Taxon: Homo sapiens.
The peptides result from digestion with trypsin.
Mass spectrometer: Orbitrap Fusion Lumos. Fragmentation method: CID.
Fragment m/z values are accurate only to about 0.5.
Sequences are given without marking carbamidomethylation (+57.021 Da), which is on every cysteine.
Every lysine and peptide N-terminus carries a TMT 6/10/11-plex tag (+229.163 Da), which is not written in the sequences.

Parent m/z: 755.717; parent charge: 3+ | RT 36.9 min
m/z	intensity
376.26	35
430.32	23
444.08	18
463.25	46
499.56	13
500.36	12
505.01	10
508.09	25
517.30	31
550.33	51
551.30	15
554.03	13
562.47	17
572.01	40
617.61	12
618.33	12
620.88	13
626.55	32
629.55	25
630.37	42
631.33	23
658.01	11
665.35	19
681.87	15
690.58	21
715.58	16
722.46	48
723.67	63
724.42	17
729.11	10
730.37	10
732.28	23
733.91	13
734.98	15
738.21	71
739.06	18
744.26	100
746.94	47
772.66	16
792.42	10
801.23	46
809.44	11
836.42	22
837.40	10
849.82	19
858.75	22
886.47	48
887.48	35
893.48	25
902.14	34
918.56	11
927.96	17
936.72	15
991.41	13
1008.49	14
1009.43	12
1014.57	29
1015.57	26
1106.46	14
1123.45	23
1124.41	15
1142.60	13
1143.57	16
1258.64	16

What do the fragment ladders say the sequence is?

For the precursor at m/z 755.717 in charge state 3+, the neutral mass is 2264.129 Da.

The y-ion series, read from the C-terminus, with a start of 19.018 (water plus a proton):
y1 376.26: +357.24 = K(+229.16)
y2 463.25: +86.99 = S
y3 550.33: +87.08 = S
y4 665.35: +115.02 = D
y5 722.46: +57.11 = G
y6 836.42: +113.96 = N
y8 1008.49: +172.07 = tentatively A + T, or D + G, order unknown
y9 1123.45: +114.96 = D
Delta mass, final y ion to intact peptide (MH+): 1141.69 = residues not identified by this step

Here is the b series, read from the N-terminus and starting from a proton (1.007):
b2 430.32: +429.31 = tentatively A + E, or L/I + S, or T + V, after taking off the terminal +229.16, order unknown
b3 517.30: +86.98 = S
b4 630.37: +113.07 = L/I
b6 886.47: +256.10 = possibly Q + Q
b7 1014.57: +128.10 = Q
b8 1142.60: +128.03 = Q

So far the sequence reads <429.31>SL<256.10>QQD<172.07>NGDSSK, with masses in place of the unread parts. I and L are not distinguished.

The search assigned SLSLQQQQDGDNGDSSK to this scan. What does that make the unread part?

[+229.1629]-SL accounts for the 429.31 gap (calc. 429.279).
QQ accounts for the 256.10 gap (calc. 256.117).
GD accounts for the 172.07 gap (calc. 172.048).
Its calculated mass is 2264.129 Da, and the precursor gives 2264.129.

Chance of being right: 0.99
Fragment assignments: 376.26 y1, 430.32 b2, 463.25 y2, 505.01 y8++, 517.30 b3, 550.33 y3, 551.30 y3 M+1, 562.47 y9++, 572.01 b8++, 626.55 y10++, 629.55 b9++, 630.37 b4, 658.01 b10++, 665.35 y4, 690.58 y11++, 715.58 b11++, 722.46 y5, 772.66 b12++, 801.23 b13++, 836.42 y6, 837.40 y6 M+1, 886.47 b6, 887.48 b6 M+1, 902.14 b15++, 918.56 y15++, 991.41 y8-NH3, 1008.49 y8, 1014.57 b7, 1106.46 y9-NH3, 1123.45 y9, 1124.41 y9 M+1, 1142.60 b8